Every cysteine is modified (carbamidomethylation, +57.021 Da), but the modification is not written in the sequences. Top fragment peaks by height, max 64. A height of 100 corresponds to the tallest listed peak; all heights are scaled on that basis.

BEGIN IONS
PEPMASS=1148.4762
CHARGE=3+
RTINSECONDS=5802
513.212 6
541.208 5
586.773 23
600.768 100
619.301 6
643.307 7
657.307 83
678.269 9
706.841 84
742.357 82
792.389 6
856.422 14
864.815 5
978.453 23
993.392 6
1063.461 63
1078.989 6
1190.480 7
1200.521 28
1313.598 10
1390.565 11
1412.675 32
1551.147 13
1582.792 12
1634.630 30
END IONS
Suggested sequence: unidentified

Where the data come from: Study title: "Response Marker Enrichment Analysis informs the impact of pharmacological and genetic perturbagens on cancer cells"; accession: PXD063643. The biological material was derived from Homo sapiens. Digested with trypsin. The peptides were measured on Q Exactive.